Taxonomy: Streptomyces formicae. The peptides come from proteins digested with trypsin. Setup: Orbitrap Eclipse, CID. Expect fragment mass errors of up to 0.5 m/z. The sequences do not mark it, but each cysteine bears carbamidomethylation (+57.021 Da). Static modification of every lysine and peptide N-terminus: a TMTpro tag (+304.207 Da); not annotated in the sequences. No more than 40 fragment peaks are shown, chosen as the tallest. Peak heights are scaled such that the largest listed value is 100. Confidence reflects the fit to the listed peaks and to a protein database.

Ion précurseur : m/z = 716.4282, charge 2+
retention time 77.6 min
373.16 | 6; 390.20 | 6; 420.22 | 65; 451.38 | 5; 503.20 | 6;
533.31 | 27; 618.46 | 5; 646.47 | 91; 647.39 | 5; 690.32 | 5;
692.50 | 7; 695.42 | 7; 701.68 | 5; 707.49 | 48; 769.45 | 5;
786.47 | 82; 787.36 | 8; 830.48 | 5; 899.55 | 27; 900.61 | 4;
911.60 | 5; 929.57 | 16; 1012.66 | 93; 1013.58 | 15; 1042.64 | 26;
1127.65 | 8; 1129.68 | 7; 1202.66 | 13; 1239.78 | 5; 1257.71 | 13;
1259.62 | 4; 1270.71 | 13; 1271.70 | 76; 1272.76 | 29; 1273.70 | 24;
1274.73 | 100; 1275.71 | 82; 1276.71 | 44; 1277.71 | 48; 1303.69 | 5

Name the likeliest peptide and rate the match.
1. DLLPSVISQR (99%)

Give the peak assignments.
y3-NH3 373.16, y3 390.20, b1 420.22, y4 503.20, b2 533.31, a3 618.46, b3 646.47, b3 13C 647.39, prec-H2O^2 707.49, y7-NH3 769.45, y7 786.47, y7 13C 787.36, b5 830.48, y8 899.55, y8 13C 900.61, b6-H2O 911.60, b6 929.57, y9 1012.66, y9 13C 1013.58, b7 1042.64, b8 1129.68, b9-H2O 1239.78, b9 1257.71

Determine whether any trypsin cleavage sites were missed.
None were missed.

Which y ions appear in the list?
y3, y4, y7, y8 and y9.

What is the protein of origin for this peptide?
asparagine synthase (glutamine-hydrolyzing) (KY5_0589c, A0A291Q285), residues 527 to 536.